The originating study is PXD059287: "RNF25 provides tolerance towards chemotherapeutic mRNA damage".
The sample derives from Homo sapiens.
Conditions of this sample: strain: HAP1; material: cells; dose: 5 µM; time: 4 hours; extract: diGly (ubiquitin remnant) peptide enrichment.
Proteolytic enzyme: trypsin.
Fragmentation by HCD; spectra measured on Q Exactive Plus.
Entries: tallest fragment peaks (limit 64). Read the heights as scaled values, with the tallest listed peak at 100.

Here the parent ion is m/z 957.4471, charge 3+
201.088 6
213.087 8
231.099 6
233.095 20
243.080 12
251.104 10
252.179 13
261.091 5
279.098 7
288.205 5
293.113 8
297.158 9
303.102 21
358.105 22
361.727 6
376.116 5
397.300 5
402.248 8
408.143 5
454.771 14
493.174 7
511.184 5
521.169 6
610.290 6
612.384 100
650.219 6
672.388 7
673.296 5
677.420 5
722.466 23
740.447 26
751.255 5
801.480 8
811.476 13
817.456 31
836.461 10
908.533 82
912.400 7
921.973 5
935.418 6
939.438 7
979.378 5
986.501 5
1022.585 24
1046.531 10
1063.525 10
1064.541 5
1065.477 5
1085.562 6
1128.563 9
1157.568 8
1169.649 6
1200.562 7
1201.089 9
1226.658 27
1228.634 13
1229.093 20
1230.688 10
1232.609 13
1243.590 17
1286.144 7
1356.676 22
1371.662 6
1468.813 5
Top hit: EMDYETEVEM[+15.9949]EK[+114.0429]GFNPAQPLNIR
Confidence: 0.90
Modifications: oxidation on M10 and a diglycine remnant of ubiquitin on K12; Elemental formula: C122H188N32O44S2; Share of listed intensity explained: 56%; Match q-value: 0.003; Source protein: Nuclear pore complex protein Nup160 (NUP160, Q12769); Species: Homo sapiens; Order not shown by the fragments: E1-M2, Y4-E11, P19-L20, I22-R23
Identified fragments: y2 = 288.205; y3 = 402.248; y5 = 612.384; y6 = 740.447; y7 = 811.476; y8 = 908.533; y8++ = 454.771; y9 = 1022.585; y10 = 1169.649; y11 = 1226.658; y12 = 1468.813; b2 = 261.091; b3 = 376.116; y19-H2O++ = 1157.568; b2-H2O = 243.080; b3-H2O = 358.105; b4-H2O = 521.169; b5-H2O = 650.219; b6-H2O = 751.255; b8-H2O = 979.378; a2 = 233.095; internal ET-H2O = 213.087; internal ET = 231.099; internal DY-CO = 251.104; internal DY = 279.098; internal YE = 293.113; internal PAQ = 297.158; internal DYE = 408.143